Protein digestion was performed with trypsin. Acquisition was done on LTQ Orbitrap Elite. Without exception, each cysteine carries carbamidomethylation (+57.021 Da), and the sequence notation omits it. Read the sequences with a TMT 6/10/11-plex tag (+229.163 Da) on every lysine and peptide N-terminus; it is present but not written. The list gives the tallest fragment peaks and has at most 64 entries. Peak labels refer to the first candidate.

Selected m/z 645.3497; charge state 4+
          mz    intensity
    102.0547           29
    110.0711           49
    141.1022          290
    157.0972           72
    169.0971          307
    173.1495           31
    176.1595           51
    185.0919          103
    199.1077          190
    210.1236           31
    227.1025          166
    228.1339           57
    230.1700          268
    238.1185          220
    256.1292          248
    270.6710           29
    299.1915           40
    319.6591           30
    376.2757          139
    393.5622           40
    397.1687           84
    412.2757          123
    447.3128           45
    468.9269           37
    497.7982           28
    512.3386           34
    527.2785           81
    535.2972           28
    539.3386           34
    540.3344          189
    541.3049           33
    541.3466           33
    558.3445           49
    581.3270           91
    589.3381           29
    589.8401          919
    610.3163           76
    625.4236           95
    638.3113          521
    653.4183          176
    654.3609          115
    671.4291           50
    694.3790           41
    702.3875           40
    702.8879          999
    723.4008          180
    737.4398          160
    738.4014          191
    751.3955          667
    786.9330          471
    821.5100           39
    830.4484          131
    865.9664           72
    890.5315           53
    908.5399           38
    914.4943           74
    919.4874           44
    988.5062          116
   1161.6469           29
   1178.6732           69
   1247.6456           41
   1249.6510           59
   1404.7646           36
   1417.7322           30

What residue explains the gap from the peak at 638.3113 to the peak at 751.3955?
Here the gap is 113.0842, a match for leucine or isoleucine (L/I) with its residue mass of 113.0841.

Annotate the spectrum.
376.28 -> y1 +K, 539.34 -> y2 +Y, 737.44 -> y4 +PT, 497.80 -> y6^2+ +TR, 1178.67 -> y8 +PS, 589.84 -> y8^2+, 393.56 -> y8^3+, 654.36 -> y9^2+ +E, 1404.76 -> y10 +P, 702.89 -> y10^2+, 468.93 -> y10^3+, 738.40 -> y11^2+ +A, 786.93 -> y12^2+ +P, 830.45 -> y13^2+ +S, 865.97 -> y14^2+ +A, 914.49 -> y15^2+ +P, 397.17 -> b1 +S(+79.97), 638.31 -> b3 +LQ, 751.40 -> b4 +L, 919.49 -> b6 +PA, 1161.65 -> y8-17, 581.33 -> y8-17^2+, 694.38 -> y10-17^2+, 412.28 -> b2-98, 540.33 -> b3-98, 653.42 -> b4-98, 821.51 -> b6-98, 908.54 -> b7-98, 988.51 -> b7-18, 610.32 -> a3, 723.40 -> a4, 141.10 -> internal PA-28, 157.10 -> internal SP-28, 169.10 -> internal PA, 185.09 -> internal SP, 199.11 -> internal PT, 227.10 -> internal PE, 238.12 -> internal PAS-18, 256.13 -> internal PAS, 102.05 -> immonium E, 230.17 -> cleaved tag

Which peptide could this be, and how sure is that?
S(+79.97)LQLPASPAPEPSTRPTYK (99%)

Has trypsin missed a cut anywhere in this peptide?
None present.

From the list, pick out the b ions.
b1, b3, b4 and b6.